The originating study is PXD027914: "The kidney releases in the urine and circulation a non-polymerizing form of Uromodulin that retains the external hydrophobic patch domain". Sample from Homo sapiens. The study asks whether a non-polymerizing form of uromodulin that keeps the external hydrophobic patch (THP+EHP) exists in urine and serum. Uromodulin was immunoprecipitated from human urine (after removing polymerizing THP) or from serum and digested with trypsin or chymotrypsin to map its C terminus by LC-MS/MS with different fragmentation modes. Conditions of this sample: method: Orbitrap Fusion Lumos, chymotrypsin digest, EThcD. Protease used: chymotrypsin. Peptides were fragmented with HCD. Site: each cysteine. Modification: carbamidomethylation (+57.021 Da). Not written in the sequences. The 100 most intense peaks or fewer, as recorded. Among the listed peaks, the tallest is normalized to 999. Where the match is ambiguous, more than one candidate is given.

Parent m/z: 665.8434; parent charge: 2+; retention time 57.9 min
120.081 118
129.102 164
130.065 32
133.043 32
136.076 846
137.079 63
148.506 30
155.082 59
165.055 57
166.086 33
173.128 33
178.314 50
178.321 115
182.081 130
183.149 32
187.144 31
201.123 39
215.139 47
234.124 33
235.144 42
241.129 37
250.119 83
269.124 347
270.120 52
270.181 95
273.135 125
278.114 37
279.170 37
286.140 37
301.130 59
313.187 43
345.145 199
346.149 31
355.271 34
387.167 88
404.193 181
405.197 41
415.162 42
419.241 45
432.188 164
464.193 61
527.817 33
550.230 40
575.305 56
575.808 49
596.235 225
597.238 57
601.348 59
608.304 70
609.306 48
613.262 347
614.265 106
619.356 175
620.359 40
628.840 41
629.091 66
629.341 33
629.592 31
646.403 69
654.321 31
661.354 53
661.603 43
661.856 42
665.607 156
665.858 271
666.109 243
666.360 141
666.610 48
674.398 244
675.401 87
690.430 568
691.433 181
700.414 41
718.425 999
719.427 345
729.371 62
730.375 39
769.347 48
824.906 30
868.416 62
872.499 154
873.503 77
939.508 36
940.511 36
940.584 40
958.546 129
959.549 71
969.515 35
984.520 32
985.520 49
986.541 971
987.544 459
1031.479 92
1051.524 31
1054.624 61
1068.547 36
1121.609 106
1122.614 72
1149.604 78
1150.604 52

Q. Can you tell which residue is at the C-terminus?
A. Y (tyrosine).

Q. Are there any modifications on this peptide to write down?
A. No, none to report.

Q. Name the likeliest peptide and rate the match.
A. YVRVTVPGNYY (0.99)

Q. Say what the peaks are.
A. 136.076 (immonium Y); 137.079 (immonium Y 13C); 155.082 (int(PG)); 173.128 (int(VT-CO)); 182.081 (y1); 201.123 (int(VT)); 235.144 (a2); 250.119 (int(NY-CO)); 269.124 (int(PGN)); 278.114 (int(NY)); 345.145 (y2); 346.149 (y2 13C); 419.241 (b3); 432.188 (int(PGNY)); 575.305 (b10++); 575.808 (b10++ 13C); 596.235 (y5-NH3); 597.238 (y5-NH3 13C); 601.348 (b5-H2O); 613.262 (y5); 614.265 (y5 13C); 619.356 (b5); 620.359 (b5 13C); 690.430 (a6); 691.433 (a6 13C); 700.414 (b6-H2O); 718.425 (b6); 719.427 (b6 13C); 872.499 (b8); 873.503 (b8 13C); 958.546 (a9); 959.549 (a9 13C); 969.515 (b9-NH3); 986.541 (b9); 987.544 (b9 13C); 1051.524 (y9-NH3); 1068.547 (y9); 1121.609 (a10); 1122.614 (a10 13C); 1149.604 (b10); 1150.604 (b10 13C)

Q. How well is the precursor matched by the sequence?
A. Error in ppm: +0.4 (calculated m/z 665.8431).

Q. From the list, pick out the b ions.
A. b3, b5, b6, b8, b9 and b10.

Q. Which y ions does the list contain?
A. y1, y2, y5 and y9.

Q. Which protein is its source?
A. IgGFc-binding protein (FCGBP, Q9Y6R7), residues 1373 to 1383.